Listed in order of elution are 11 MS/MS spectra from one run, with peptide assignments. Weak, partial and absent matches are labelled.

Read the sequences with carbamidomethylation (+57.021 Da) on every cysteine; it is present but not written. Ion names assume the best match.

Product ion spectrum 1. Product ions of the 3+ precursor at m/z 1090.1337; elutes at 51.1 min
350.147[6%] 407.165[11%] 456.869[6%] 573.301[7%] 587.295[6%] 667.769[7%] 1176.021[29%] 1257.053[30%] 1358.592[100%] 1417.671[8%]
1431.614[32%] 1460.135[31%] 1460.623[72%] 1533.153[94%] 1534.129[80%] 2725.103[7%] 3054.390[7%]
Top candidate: unidentified

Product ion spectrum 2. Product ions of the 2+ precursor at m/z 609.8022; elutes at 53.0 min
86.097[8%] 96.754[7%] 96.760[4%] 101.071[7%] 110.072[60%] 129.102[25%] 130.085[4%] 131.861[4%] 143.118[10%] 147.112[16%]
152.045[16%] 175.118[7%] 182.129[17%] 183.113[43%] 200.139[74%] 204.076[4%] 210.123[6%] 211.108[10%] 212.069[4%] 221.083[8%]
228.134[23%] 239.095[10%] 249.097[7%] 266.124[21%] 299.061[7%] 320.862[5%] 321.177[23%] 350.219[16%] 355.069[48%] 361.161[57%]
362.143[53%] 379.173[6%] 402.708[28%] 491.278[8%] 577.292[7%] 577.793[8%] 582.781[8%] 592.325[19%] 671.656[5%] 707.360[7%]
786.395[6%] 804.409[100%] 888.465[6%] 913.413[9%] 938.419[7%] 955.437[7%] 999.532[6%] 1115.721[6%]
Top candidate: no confident match

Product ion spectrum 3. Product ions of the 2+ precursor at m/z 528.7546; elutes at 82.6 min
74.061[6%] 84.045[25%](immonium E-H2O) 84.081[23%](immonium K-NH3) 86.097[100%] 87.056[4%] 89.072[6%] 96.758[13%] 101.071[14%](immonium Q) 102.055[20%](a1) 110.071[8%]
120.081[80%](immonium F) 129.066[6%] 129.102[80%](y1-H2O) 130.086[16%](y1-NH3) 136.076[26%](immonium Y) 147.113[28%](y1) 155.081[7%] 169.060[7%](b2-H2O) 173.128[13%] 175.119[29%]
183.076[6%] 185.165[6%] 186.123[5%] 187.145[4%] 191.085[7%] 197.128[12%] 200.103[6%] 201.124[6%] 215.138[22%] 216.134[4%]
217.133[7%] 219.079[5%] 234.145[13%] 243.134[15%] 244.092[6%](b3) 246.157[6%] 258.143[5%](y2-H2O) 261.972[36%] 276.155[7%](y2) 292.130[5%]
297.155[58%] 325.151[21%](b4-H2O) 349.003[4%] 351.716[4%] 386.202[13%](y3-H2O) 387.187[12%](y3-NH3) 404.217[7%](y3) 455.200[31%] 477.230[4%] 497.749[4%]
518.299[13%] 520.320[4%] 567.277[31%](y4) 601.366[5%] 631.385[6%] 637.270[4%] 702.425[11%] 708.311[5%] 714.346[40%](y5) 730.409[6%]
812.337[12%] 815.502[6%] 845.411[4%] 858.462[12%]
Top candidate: EGGVFYQEK
Confidence in the match: 0.95
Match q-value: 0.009; Protein: Uncharacterized protein (TRIADDRAFT_33763, B3SD55); Order not fixed by the main ion series: E1-G3

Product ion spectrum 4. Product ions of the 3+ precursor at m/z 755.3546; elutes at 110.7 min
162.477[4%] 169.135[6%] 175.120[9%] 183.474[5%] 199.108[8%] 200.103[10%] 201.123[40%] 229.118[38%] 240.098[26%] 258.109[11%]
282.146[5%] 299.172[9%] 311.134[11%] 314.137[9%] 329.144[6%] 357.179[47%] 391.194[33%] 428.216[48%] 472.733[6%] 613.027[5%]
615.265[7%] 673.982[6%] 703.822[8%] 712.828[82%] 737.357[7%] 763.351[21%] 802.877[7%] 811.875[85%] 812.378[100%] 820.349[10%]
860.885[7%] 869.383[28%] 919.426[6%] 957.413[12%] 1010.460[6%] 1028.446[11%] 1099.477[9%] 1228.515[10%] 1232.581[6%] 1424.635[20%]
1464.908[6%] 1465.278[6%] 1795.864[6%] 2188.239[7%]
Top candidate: not identified

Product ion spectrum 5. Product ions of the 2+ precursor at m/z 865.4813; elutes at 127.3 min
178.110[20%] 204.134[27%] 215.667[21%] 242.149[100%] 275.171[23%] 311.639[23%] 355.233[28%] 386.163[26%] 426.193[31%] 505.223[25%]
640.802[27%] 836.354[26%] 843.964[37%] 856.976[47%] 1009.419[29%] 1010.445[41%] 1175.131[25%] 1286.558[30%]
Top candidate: unidentified

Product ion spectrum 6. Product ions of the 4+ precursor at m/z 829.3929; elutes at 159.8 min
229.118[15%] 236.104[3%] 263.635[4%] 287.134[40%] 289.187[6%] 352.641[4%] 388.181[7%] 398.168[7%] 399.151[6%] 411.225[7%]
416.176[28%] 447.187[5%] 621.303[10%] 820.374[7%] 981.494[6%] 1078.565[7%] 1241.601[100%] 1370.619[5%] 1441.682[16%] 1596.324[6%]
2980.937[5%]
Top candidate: unidentified

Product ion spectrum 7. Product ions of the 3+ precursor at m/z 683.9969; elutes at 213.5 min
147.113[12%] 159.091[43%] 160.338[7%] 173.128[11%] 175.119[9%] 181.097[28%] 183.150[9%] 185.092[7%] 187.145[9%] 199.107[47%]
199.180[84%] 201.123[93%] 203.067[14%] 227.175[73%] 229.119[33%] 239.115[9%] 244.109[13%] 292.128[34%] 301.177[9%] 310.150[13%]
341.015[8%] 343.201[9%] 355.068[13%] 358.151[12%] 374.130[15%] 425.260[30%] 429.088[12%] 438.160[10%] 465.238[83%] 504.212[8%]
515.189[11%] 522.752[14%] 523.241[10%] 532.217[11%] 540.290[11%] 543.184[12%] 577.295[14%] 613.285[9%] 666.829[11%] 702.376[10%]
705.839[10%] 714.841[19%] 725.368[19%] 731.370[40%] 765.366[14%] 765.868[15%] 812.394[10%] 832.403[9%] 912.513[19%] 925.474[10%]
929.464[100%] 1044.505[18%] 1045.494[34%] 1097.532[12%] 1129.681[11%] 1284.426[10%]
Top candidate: no reliable match

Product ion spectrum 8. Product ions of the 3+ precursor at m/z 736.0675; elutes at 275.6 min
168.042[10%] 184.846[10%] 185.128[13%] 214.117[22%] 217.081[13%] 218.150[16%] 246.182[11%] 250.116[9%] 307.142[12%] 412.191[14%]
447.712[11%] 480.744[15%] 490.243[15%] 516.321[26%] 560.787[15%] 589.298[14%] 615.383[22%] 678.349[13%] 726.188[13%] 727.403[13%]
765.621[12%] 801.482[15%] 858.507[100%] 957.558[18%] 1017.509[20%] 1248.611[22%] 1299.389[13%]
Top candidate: no confident match

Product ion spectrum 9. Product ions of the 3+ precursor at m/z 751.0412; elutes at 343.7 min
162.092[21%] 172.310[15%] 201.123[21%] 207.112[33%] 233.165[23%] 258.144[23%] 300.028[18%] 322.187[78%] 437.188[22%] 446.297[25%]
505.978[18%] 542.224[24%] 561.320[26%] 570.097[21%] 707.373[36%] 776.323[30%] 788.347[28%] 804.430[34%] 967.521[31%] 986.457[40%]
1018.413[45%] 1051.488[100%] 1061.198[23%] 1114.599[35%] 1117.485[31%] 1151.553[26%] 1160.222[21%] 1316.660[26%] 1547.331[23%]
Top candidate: unidentified

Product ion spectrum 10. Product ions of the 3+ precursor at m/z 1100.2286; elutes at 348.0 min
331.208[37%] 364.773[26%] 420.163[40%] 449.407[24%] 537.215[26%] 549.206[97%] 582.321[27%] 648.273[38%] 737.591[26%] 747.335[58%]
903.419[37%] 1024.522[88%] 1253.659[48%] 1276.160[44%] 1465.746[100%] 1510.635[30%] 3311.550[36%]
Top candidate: no reliable match

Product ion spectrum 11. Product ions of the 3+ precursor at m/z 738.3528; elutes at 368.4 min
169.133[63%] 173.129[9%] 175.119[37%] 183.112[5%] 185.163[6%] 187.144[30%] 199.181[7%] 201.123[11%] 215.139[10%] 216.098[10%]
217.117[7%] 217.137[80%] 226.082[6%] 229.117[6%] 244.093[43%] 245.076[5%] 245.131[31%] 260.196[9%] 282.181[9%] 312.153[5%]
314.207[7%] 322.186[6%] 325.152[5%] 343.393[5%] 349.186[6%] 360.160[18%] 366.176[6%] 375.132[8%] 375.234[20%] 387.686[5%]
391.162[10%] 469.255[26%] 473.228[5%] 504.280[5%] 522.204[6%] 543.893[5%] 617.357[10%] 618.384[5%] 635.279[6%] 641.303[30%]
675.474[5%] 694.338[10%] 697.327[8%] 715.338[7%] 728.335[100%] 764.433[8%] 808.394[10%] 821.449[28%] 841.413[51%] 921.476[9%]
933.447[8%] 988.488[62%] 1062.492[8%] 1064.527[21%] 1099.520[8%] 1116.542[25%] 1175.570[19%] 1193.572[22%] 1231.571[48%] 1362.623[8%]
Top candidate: unassigned
A peptide near this m/z would explain some peaks: LHDINSQLVEDQGFLESLR [z=3] - y1 175.119, b3 366.176, y3 375.234, y4 504.280, y5 617.357, y6 764.433, b7 808.394, y7 821.449, b8 921.476, y10 1193.572

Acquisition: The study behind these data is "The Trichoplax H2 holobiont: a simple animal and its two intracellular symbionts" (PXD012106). Origin (species): Trichoplax sp. H2. Conditions of this sample: material: whole animals. Enzymatic digestion was performed using trypsin. Setup: Q Exactive, HCD.